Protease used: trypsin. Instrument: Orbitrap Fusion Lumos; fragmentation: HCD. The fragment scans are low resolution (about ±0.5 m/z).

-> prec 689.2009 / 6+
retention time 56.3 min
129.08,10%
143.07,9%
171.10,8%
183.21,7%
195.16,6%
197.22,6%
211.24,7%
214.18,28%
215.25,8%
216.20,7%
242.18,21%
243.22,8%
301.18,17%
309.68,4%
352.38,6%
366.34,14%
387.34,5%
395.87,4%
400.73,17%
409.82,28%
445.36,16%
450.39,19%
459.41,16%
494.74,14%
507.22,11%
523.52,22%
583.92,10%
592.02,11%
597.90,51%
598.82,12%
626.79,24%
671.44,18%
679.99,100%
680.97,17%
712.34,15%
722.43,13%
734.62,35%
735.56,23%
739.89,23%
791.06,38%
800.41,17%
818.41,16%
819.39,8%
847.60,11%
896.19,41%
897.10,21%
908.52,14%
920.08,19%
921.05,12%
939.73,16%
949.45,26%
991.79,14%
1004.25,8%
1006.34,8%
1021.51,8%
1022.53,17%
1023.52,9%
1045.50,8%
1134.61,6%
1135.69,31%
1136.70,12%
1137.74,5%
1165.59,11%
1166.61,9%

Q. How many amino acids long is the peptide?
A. The peptide is 39 residues long.

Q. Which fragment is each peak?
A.
- y3, 301.18
- y11, 1165.59
- y14^2, 734.62
- y15^2, 791.06
- y16^2, 847.60
- y17^2, 896.19
- y18^2, 939.73
- y19^2, 1004.25
- y26^3, 920.08
- y28^3, 991.79
- b5^2, 309.68
- b7, 818.41
- b7^2, 409.82
- b8^2, 459.41
- b9^2, 494.74
- b10, 1045.50
- b10^2, 523.52
- b19^2, 1006.34
- y1-18, 129.08
- b2-18, 211.24
- b7-18, 800.41
- b6^2 or b3, 366.34
- b7 13C, 819.39
- y11 13C, 1166.61

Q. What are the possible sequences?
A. VEHHDLSVAGLQSPDRVLGLESPLISSKPQSHSLNTPGK 99%

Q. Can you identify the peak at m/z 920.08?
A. The ion y26^3 gives the peak at m/z 920.08; it corresponds to the last 26 residues (PDRVLGLESPLISSKPQSHSLNTPGK), charge 3+.

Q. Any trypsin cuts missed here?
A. 1; cleavage was missed after R16.

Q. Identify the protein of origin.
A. Rho guanine nucleotide exchange factor 12 (Arhgef12, Q8R4H2), residues 1164 to 1202.

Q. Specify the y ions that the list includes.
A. y3, y11, y14, y15, y16, y17, y18, y19, y26 and y28.